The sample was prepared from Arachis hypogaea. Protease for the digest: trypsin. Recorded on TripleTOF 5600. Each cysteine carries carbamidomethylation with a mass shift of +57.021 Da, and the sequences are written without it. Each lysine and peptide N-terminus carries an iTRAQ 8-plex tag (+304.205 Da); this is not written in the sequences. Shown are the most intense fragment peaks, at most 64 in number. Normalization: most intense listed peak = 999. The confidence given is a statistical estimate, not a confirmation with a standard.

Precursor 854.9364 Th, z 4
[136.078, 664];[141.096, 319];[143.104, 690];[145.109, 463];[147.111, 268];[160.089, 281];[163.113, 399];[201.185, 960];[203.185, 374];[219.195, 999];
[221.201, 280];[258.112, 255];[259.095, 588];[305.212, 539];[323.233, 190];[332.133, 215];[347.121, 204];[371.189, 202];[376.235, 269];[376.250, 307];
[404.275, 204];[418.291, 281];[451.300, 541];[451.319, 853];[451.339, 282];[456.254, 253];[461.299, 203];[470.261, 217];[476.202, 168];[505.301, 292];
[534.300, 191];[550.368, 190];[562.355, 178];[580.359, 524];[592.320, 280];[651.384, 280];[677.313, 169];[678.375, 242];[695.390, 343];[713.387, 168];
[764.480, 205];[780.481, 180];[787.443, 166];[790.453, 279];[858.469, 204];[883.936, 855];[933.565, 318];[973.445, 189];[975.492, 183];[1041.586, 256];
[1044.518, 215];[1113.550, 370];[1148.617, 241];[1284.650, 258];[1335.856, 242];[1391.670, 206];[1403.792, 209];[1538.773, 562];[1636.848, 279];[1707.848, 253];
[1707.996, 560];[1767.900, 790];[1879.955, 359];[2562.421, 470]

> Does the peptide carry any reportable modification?
Negative.

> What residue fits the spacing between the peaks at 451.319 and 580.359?
The spacing of 129.040 matches glutamate (E), whose residue mass is 129.043.

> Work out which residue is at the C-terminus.
The residue is lysine (K).

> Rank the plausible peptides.
AESLEGTRFENIDLSSGDFADYDEK
Probability: 0.99

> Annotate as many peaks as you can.
Imm-Y at 136.078 | whole tag at 305.212 | internal SSGD at 347.121 | b1 at 376.250 | y1 at 451.319 | b2 at 505.301 | y2-H2O at 562.355 | y2 at 580.359 | b3 at 592.320 | y3 at 695.390 | b13++ at 883.936 | b15-NH3++ at 975.492 | y6 at 1044.518 | b18++ at 1113.550 | b8 at 1148.617 | b11 at 1538.773 | b14 at 1879.955